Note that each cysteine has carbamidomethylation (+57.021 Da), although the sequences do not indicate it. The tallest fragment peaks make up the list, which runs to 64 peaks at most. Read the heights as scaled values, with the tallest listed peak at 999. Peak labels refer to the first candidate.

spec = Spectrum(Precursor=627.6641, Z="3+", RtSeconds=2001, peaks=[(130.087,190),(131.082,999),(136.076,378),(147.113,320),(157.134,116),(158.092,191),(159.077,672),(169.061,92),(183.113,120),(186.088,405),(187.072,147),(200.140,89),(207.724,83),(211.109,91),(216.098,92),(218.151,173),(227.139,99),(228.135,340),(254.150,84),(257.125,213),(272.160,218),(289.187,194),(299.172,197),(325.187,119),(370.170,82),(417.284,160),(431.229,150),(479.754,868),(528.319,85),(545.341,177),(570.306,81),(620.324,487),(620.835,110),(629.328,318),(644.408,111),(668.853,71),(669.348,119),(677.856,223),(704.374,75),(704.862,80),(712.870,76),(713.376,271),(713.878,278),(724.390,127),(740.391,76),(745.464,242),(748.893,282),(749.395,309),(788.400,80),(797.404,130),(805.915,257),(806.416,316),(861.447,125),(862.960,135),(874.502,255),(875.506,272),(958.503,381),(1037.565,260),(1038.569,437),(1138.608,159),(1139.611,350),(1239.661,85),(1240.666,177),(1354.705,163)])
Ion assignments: 147.113 (y1 +K); 218.151 (y2 +A); 289.187 (y3 +A); 417.284 (y4 +K); 545.341 (y5 +Q); 644.408 (y6 +V); 745.464 (y7 +T); 874.502 (y8 +E); 1037.565 (y9 +Y); 1138.608 (y10 +T); 1239.661 (y11 +T); 712.870 (y13^2+ +AN); 159.077 (b2 +SA); 272.160 (b3 +L); 130.087 (y1-NH3); 200.140 (y2-H2O); 528.319 (y5-NH3); 254.150 (b3-H2O); 131.082 (a2); 257.125 (internal-NAA); 299.172 (internal-ALN); 136.076 (Imm-Y); 875.506 (y8 M+1)
Proposed peptides:
* SALNAANTTYETVQKAAK | 0.99
Modifications: none
Formula: C80H133N23O29
Calculated mass: 1879.9640 Da
Explained intensity: 40%
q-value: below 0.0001
From protein: Phasin (PHA-granule associated protein) (VL15_23155, A0A0J5WHF0)
Residues: 137-154
Neutral mass: 1879.970 Da
Order not shown by the fragments: S1-A2, N4-A5, A6-N7

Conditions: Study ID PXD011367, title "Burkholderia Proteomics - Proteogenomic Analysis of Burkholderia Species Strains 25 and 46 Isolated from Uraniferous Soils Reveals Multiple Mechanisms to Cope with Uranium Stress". The biological material was derived from Burkholderia sp. H5.7(2011). The sample: strain: SRS-46; genome: SAMN08567954; material: cells; treatment: untreated (no uranium); dose: 0 µM uranium; time: 1 day; medium: 4 M medium with 0.04% yeast extract. enzyme=trypsin. The mass spectrometer was Q Exactive.